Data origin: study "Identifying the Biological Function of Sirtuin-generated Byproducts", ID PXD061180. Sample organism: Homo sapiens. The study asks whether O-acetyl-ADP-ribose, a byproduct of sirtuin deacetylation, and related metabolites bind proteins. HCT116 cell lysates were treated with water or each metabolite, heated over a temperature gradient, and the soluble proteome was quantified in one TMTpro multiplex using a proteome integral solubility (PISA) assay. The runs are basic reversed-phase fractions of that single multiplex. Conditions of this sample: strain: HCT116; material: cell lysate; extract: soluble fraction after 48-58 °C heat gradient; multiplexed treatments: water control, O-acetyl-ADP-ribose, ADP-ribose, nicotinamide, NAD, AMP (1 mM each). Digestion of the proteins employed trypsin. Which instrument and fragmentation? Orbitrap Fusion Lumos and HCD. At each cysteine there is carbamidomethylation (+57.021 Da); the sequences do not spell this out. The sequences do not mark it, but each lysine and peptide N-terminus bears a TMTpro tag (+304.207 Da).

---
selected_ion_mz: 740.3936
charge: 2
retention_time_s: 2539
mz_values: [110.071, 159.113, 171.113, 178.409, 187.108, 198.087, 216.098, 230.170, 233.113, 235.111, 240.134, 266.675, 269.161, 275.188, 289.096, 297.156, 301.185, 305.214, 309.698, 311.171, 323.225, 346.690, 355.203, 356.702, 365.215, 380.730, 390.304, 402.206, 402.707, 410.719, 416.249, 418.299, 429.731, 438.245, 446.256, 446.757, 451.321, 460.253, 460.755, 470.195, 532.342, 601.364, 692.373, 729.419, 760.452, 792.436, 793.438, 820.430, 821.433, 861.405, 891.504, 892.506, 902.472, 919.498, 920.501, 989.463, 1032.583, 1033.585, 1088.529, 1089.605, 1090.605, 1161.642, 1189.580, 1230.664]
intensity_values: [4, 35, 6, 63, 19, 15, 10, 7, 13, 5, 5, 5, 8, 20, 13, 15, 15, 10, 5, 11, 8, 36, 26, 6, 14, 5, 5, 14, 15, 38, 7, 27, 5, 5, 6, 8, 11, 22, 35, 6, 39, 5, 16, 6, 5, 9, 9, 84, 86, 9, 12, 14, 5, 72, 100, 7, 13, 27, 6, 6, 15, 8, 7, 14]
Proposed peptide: LNCQVIGASVD
Est. probability: 99%
Calculated monoisotopic mass: 1478.7724 Da; Precursor mass error: +0.2 ppm; Share of listed intensity explained: 37%; Bonds covered: 8 of 10; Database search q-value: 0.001; Source protein: Peroxiredoxin-1 (PRDX1, Q06830); Organism: Homo sapiens; Termini: one end was not made by the enzyme
Annotated peaks:
int GAS-H2O: 198.087
int GAS: 216.098
y2: 233.113
intact tag: 305.214
a1: 390.304
b1: 418.299
b2: 532.342
b3: 692.373
a4: 792.436
a4 M+1: 793.438
b4: 820.430
b4 M+1: 821.433
a5: 891.504
b5-NH3: 902.472
b5: 919.498
b6: 1032.583
b7: 1089.605